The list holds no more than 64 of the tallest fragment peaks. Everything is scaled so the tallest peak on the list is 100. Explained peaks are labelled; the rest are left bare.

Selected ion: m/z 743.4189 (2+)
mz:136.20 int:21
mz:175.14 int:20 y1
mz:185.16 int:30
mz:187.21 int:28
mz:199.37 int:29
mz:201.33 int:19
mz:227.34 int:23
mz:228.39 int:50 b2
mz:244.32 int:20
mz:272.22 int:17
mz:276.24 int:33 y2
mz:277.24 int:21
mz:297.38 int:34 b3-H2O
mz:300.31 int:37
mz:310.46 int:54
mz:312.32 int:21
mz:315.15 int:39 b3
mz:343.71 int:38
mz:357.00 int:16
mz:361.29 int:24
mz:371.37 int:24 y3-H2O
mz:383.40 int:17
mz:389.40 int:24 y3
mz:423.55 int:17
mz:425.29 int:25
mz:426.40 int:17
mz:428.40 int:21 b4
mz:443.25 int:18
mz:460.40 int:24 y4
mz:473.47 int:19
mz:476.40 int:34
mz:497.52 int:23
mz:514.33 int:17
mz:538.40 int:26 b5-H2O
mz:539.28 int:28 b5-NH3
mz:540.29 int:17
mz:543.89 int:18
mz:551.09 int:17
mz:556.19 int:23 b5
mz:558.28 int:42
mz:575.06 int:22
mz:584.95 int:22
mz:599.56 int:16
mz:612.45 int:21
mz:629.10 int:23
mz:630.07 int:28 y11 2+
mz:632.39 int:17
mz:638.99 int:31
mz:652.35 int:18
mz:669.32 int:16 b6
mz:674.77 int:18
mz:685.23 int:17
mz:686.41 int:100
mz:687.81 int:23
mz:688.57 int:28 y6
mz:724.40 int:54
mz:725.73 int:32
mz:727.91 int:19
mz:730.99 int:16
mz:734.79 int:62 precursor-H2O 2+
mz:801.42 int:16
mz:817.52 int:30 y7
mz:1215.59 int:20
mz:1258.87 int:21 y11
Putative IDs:
1. INSLQLEVEALTR (confidence 0.99)
Modifications: none
Calculated monoisotopic mass: 1484.8199 Da
Precursor error: +2.3 ppm
Precursor neutral mass: 1484.823 Da
Order not fixed by the main ion series: I1-N2, V8-E9

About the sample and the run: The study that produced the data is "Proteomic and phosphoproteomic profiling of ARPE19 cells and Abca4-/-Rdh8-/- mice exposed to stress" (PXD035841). Organisms in this study: Homo sapiens and Mus musculus. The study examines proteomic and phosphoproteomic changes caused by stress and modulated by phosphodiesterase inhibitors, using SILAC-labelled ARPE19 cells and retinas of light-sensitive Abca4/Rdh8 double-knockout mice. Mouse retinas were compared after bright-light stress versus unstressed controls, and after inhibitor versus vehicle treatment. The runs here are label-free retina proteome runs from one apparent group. Sample details: genotype: Abca4-/-Rdh8-/- double knockout; material: retina. Protein cleavage by trypsin. Run on Orbitrap Fusion Lumos, fragmented with HCD. MS2 resolution: low (0.5 m/z tolerance).